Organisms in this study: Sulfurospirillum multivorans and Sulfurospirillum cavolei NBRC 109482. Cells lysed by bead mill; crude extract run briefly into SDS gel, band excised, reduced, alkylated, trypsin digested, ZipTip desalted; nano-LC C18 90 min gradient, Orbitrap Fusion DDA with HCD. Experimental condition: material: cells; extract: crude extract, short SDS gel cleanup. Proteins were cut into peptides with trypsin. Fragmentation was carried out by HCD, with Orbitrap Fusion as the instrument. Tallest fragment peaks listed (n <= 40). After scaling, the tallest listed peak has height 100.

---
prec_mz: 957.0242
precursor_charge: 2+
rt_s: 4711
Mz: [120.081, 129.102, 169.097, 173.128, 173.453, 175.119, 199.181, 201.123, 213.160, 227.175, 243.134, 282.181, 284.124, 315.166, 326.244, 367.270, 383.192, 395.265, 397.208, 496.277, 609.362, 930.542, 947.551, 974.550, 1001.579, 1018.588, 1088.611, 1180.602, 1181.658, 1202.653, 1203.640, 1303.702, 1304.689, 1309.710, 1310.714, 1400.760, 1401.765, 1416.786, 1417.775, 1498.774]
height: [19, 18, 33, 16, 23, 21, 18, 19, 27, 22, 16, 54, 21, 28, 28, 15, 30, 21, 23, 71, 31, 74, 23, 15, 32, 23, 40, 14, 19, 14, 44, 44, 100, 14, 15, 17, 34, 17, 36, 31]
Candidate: VDPALITN[Deamidated]SAPGELFVLR
Conf.: 90%
Mods: deamidation on N8
Molecular formula: C87H141N21O27
Precursor error: +1.7 ppm
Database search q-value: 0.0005
Source protein: Carbonic anhydrase (cynT, A0AA86AN79)
Residues: 48-65
Fragment ions: 1304.69 y12, 930.54 y8, 496.28 b5, 282.18 internal-PAL, 1203.64 y11, 1088.61 y10, 1417.78 y13, 169.10 internal-PA, 1001.58 y9, 609.36 b6, 383.19 b4, 213.16 internal-VL, 397.21 internal-DPAL, 227.18 internal-LI, 395.27 internal-PALI, 284.12 internal-DPA, 175.12 y1, 120.08 immonium F, 199.18 internal-LI-CO, 243.13 internal-EL